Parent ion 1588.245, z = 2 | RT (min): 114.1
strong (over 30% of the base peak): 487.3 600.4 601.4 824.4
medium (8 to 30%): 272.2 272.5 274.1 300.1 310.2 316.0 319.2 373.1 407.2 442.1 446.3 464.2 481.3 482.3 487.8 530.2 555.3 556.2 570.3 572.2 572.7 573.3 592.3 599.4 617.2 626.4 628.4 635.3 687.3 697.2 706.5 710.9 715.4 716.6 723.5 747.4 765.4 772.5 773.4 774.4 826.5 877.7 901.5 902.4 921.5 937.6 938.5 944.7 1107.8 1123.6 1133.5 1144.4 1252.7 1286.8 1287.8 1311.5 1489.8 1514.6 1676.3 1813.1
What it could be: {"[Gln->pyro-Glu]-QGFGNIDGEYWLGLENIYWLTNQGNYK": "firm"}
PTMs: cyclisation to pyroglutamate on the N-terminus; Chemical formula: C148H203N35O44; Matched intensity: 51%; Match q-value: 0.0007
Peak labels:
310.2 y(2)
316.0 b(3)
373.1 b(4)
407.2 y(3)-NH3
464.2 y(4)-NH3
481.3 y(4)
487.3 b(5)
572.2 a(6)
592.3 y(5)-NH3
600.4 b(6)
601.4 b(6) 13C
687.3 a(7)
697.2 b(7)-H2O
715.4 b(7)
723.5 y(6)
772.5 b(8)
824.4 y(7)
901.5 b(9)
902.4 b(9) 13C
937.6 y(8)
1123.6 y(9)
1286.8 y(10)
1287.8 y(10) 13C
1813.1 y(15)

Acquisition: Enzymatic digestion was performed using trypsin. Fragmentation method: HCD. Fragment m/z values are accurate only to about 0.5.